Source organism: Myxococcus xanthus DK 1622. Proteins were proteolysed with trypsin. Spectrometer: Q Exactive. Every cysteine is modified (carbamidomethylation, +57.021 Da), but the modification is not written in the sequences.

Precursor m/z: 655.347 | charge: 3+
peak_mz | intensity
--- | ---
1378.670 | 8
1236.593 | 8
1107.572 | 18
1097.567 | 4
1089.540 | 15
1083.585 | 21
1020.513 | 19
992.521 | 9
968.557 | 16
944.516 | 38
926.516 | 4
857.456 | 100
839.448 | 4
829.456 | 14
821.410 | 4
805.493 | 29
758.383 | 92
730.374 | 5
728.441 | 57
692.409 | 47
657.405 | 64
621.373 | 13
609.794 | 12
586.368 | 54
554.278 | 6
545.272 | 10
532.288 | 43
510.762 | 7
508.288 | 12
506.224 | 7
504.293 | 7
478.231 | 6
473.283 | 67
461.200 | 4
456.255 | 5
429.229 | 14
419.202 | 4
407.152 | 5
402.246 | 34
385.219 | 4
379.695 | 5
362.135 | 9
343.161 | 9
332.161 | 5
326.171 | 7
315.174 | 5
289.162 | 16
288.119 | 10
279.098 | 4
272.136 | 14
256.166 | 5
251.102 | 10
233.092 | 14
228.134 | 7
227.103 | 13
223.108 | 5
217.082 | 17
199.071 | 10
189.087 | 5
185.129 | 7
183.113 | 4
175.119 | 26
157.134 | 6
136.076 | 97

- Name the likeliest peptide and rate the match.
  RDFLPEVYSEAALALNR (confidence 99%)

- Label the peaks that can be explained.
  imm Y = 136.076, int AL-CO = 157.134, y1 = 175.119, int AL = 185.129, int SE-CO = 189.087, int SE-H2O = 199.071, int SE = 217.082, int YS-CO = 223.108, int PE = 227.103, int YS-H2O = 233.092, int YS = 251.102, int AAL = 256.166, b2 = 272.136, int SEA = 288.119, y2 = 289.162, b5^2+ = 315.174, int PEV = 326.171, b6^2+ = 379.695, y3-NH3 = 385.219, y3 = 402.246, b3 = 419.202, b7^2+ = 429.229, y4-NH3 = 456.255, y4 = 473.283, a4 = 504.293, b8^2+ = 510.762, b4 = 532.288, b9-H2O^2+ = 545.272, b9^2+ = 554.278, y5 = 586.368, b10-H2O^2+ = 609.794, y6 = 657.405, y7 = 728.441, b6 = 758.383, a7 = 829.456, b7-H2O = 839.448, b7 = 857.456, y9 = 944.516, a8 = 992.521, b8 = 1020.513, b9-H2O = 1089.540, y10 = 1107.572, b10 = 1236.593, b12 = 1378.670
Probable co-eluting peptide: AGVDYIALSFVR, charge 2, m/z 655.86; its peaks: b3 = 228.134, b4 = 343.161, b5 = 506.224, y4 = 508.288, y5 = 621.373, y6 = 692.409, y7 = 805.493, y8 = 968.557, y9 = 1083.585